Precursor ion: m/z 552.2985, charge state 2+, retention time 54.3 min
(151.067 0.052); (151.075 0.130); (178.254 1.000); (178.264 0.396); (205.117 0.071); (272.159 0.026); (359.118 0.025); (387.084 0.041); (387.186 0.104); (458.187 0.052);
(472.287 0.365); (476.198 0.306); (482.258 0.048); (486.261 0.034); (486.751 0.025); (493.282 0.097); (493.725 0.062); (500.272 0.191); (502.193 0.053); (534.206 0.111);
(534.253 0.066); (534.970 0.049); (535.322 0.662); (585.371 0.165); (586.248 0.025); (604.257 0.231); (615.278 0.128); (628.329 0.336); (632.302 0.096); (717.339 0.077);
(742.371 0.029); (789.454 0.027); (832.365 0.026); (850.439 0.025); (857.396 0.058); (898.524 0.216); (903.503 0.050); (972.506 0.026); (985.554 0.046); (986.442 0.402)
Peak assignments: y4 at 472.29, b9(2+) at 486.75, b5-17 at 502.19, y5 at 585.37, b6-17 at 615.28, b6 at 632.30, y7 at 789.45, y8 at 903.50
Match: AENGFLPSRL
Match confidence: near certain
Monoisotopic mass: 1102.5771 Da
Precursor error: +4.8 ppm
Explained intensity: 15%
Backbone bonds with an ion: 5 of 9
Source protein: Sodium/potassium-transporting ATPase subunit alpha-2 (ATP1A2, P50993)
Residues whose order the peaks leave open: A1-E2, G4-F5, P7-R9
Likely co-fragmented peptide: SLADLQNDEV/2 at m/z 552.27, with b3 at 272.16, b4 at 387.19, y4 at 476.20, b5 at 500.27, y5 at 604.26, b6 at 628.33, y6 at 717.34, b7 at 742.37, y7 at 832.37, b8 at 857.40, b9 at 986.44

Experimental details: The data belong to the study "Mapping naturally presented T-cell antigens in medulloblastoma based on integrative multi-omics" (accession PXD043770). Sample species: Homo sapiens. Recorded for this sample: material: brain tumor tissue; clinical group: medulloblastoma; extract: HLA class I immunoprecipitation (W6/32). Proteolytic digestion was not part of the sample preparation. How were the spectra acquired? On Orbitrap Fusion Lumos, using CID.